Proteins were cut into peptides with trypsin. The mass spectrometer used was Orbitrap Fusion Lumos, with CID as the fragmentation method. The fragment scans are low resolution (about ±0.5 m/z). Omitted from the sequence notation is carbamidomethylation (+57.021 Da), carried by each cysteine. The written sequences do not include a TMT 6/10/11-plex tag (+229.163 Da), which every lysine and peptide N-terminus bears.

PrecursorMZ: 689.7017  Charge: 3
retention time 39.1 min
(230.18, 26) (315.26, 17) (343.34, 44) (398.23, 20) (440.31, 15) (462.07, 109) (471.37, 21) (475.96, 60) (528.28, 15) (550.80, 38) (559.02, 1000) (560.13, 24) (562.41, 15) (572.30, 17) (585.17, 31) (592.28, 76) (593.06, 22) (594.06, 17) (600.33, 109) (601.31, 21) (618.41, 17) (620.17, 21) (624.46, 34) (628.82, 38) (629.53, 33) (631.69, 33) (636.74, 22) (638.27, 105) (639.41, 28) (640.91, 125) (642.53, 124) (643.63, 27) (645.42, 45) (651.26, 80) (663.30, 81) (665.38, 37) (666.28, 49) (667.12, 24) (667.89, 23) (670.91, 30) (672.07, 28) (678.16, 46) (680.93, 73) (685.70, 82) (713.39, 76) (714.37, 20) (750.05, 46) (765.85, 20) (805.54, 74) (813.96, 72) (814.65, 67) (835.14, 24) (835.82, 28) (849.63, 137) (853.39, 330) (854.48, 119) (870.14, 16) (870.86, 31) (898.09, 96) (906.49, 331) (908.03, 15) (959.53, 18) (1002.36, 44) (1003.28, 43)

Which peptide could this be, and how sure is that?
LQELAS[Phospho]PPAGRPTPAPR
Probability: 99%

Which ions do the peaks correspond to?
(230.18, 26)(?) (315.26, 17)(?) (343.34, 44)(?) (398.23, 20)(?) (440.31, 15)(?) (462.07, 109)(y9²⁺) (471.37, 21)(b2) (475.96, 60)(?) (528.28, 15)(?) (550.80, 38)(?) (559.02, 1000)(y11²⁺) (560.13, 24)(?) (562.41, 15)(?) (572.30, 17)(?) (585.17, 31)(?) (592.28, 76)(?) (593.06, 22)(?) (594.06, 17)(?) (600.33, 109)(b3) (601.31, 21)(b3 M+1) (618.41, 17)(?) (620.17, 21)(?) (624.46, 34)(?) (628.82, 38)(?) (629.53, 33)(?) (631.69, 33)(?) (636.74, 22)(?) (638.27, 105)(y6) (639.41, 28)(y6 M+1) (640.91, 125)(?) (642.53, 124)(y12²⁺) (643.63, 27)(?) (645.42, 45)(?) (651.26, 80)(?) (663.30, 81)(?) (665.38, 37)(?) (666.28, 49)(b11-H3PO4²⁺) (667.12, 24)(?) (667.89, 23)(?) (670.91, 30)(?) (672.07, 28)(?) (678.16, 46)(?) (680.93, 73)(?) (685.70, 82)(y14-H3PO4²⁺) (713.39, 76)(b4) (714.37, 20)(b4 M+1) (750.05, 46)(y15-H3PO4²⁺) (765.85, 20)(?) (805.54, 74)(?) (813.96, 72)(?) (814.65, 67)(?) (835.14, 24)(?) (835.82, 28)(?) (849.63, 137)(b15-H3PO4²⁺) (853.39, 330)(b6-H3PO4) (854.48, 119)(b6-H3PO4 M+1) (870.14, 16)(?) (870.86, 31)(?) (898.09, 96)(b16-H3PO4²⁺) (906.49, 331)(?) (908.03, 15)(?) (959.53, 18)(?) (1002.36, 44)(?) (1003.28, 43)(?)

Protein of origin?
MICAL-like protein 1 (MICALL1, Q8N3F8), residues 290 to 306.